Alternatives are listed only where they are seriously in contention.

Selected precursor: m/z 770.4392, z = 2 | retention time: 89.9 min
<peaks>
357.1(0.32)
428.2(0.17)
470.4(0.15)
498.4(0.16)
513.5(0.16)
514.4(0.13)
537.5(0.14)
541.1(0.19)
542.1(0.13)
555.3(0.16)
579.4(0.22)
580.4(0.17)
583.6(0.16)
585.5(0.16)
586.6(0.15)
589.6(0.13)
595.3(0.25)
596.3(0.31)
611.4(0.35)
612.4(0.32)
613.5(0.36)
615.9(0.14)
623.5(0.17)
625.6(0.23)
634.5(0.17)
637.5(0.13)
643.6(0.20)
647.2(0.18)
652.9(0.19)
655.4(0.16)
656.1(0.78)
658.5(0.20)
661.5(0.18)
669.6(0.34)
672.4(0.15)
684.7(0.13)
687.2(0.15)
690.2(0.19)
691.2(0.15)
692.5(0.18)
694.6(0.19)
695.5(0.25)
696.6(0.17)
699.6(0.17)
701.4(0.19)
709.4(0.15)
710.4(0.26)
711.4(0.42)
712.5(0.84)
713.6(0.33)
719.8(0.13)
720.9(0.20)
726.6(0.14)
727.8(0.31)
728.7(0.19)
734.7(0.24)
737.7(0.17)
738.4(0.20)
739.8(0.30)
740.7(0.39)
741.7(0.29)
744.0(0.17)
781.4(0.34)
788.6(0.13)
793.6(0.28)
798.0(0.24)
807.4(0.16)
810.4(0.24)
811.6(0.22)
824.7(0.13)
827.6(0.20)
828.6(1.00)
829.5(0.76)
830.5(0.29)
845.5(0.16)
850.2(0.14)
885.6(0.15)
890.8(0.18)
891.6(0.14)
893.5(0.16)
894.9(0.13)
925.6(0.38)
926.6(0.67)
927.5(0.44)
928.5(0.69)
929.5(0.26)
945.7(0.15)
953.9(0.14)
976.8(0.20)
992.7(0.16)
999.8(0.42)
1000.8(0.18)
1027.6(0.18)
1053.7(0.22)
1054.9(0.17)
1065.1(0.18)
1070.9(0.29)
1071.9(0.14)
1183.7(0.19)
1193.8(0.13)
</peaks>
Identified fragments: none made
Best hit: unknown
Observed mass: 1538.864 Da

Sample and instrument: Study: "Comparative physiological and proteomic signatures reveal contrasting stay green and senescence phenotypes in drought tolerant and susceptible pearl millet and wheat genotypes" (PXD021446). The study covers Triticum aestivum and [Pennisetum] glaucum subsp. monodii. Sample details: extract: total protein, SDS-PAGE pre-fractionated, in-gel tryptic digest. Digestion: trypsin. Recorded with CID fragmentation (instrument: LTQ Orbitrap Elite). Fragment m/z values are accurate only to about 0.5.